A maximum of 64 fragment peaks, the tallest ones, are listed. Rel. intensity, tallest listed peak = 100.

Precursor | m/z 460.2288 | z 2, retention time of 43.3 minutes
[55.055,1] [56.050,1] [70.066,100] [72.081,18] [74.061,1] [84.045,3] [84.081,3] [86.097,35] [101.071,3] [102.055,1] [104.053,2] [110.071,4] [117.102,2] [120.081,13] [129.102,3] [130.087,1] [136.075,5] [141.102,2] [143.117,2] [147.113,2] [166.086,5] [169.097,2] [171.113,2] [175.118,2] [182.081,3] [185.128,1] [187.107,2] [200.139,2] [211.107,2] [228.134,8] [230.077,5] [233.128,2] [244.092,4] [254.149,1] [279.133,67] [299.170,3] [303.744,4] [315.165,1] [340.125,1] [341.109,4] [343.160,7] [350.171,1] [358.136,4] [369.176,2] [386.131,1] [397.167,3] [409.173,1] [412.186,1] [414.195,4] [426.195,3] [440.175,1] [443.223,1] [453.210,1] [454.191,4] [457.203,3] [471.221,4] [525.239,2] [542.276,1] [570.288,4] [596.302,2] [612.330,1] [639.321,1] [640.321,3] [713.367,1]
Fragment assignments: 70.066 = imm(P), 279.133 = y2, 86.097 = imm(L/I), 72.081 = imm(V), 228.134 = b2, 343.160 = b3, 230.077 = internal DN, 136.075 = imm(Y), 358.136 = internal QDN, 471.221 = internal QDNL, 414.195 = internal DNLA, 244.092 = internal QD, 570.288 = b5, 299.170 = internal NLA, 457.203 = b4, 84.045 = imm(Q-NH3), 101.071 = imm(Q), 182.081 = y1, 141.102 = internal AP-CO, 169.097 = internal AP, 211.107 = b2-NH3, 200.139 = a2, 350.171 = y3, 440.175 = b4-NH3, 315.165 = a3, 185.128 = internal LA
What it could be: {"VQDNLAPY": 0.98}
Calculated mass: 918.4447 Da; Error: -1.8 ppm; Matched intensity: 77%; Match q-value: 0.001; Termini: one end was not made by the enzyme; Order taken from the database: V1-Q2

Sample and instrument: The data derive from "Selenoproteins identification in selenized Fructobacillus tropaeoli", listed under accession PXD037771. The sample was sourced from Fructobacillus tropaeoli. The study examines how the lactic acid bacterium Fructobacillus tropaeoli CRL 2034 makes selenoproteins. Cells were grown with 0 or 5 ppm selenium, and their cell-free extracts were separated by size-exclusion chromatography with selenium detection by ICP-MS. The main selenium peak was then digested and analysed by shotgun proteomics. Proteolysis was carried out with trypsin. Acquisition details: instrument Q Exactive HF, fragmentation HCD.